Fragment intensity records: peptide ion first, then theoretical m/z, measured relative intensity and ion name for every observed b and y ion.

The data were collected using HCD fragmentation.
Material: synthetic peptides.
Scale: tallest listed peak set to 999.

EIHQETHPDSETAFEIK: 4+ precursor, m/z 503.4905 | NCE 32
147.113: 300 = y1+
243.134: 70 = b2+
260.197: 589 = y2+
268.658: 170 = y4++
304.176: 40 = y5++
354.700: 20 = y6++
380.193: 140 = b3+
389.239: 210 = y3+
438.204: 30 = b7++
486.730: 10 = b8++
508.251: 40 = b4+
536.308: 999 = y4+
544.244: 120 = b9++
587.760: 190 = b10++
607.345: 430 = y5+
637.294: 60 = b5+
652.281: 250 = b11++
702.805: 110 = b12++
708.393: 120 = y6+
738.342: 70 = b6+
875.401: 80 = b7+

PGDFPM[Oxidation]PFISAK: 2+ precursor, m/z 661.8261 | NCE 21
147.113: 80 = y1+
155.081: 80 = b2+
218.150: 50 = y2+
270.108: 280 = b3+
305.182: 220 = y3+
417.177: 719 = b4+
418.266: 50 = y4+
453.741: 90 = y8++
514.230: 50 = b5+
527.276: 80 = y9++
584.789: 10 = y10++
613.300: 30 = y11++
809.423: 60 = y7+
905.386: 30 = b8+
906.475: 999 = y8+
1018.470: 140 = b9+
1053.544: 120 = y9+
1105.502: 30 = b10+
1168.571: 80 = y10+
1176.539: 60 = b11+
1225.592: 90 = y11+

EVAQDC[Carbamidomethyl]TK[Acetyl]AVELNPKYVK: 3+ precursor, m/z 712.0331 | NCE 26
147.113: 100 = y1+
229.118: 310 = b2+
246.181: 30 = y2+
300.155: 40 = b3+
495.785: 40 = y8++
545.319: 30 = y9++
580.837: 50 = y10++
634.392: 140 = y5+
665.890: 50 = y11++
716.414: 120 = y12++
748.435: 60 = y6+
796.429: 350 = y13++
853.943: 999 = y14++
861.519: 50 = y7+
917.972: 300 = y15++
944.959: 90 = b16++
953.491: 699 = y16++
990.562: 160 = y8+
1089.630: 140 = y9+
1160.667: 110 = y10+

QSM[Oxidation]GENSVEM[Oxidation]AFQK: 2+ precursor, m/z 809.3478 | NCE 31
147.113: 343 = y1+
216.098: 187 = b2+
275.171: 406 = y2+
363.133: 125 = b3+
420.155: 31 = b4+
422.240: 437 = y3+
493.277: 437 = y4+
549.197: 62 = b5+
640.312: 375 = y5+
701.802: 62 = y12++
745.319: 31 = y13++
769.355: 999 = y6+
868.423: 343 = y7+
955.455: 531 = y8+
1069.498: 812 = y9+
1198.541: 156 = y10+
1255.562: 500 = y11+